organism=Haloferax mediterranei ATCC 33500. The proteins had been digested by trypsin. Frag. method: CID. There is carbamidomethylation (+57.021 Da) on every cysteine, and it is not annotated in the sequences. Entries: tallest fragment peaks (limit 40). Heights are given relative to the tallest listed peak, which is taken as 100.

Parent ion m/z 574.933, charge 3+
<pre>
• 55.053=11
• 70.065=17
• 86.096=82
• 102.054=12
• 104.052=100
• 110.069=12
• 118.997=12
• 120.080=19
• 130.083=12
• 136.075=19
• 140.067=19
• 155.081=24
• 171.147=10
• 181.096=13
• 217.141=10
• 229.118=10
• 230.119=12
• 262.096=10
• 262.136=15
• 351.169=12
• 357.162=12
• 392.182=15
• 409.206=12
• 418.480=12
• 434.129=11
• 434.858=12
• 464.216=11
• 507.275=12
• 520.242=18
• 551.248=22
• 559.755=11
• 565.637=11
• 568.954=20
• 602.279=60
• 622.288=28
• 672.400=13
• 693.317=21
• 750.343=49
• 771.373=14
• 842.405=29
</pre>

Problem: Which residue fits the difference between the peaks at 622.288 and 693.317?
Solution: The interval measures 71.029 and matches alanine (A), residue mass 71.037.

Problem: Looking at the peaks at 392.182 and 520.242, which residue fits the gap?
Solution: The gap amounts to 128.060; the matching residue is glutamine (Q) at residue mass 128.059.

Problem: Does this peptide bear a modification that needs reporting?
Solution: The answer is no.

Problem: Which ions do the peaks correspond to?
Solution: 262.136 is y_2 +DK; 464.216 is y_4 +AM; 551.248 is y_5 +S; 622.288 is y_6 +A; 693.317 is y_7 +A; 750.343 is y_8 +G; 602.279 is y_13^2; 229.118 is b_2 +ID; 392.182 is b_3 +Y; 520.242 is b_4 +Q; 771.373 is b_7 +PPG; 842.405 is b_8 +A; 155.081 is internal-PG; 357.162 is internal-PGAM; 70.065 is immonium P; 86.096 is immonium L/I; 104.052 is immonium M; 136.075 is immonium Y

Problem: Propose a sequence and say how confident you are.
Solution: IDYQPPGAMGAASAMDK (confident)

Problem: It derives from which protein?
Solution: ABC transporter substrate-binding protein (dppA, I3R0P6), residues 591 to 607.

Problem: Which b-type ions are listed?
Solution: b2, b3, b4, b7 and b8.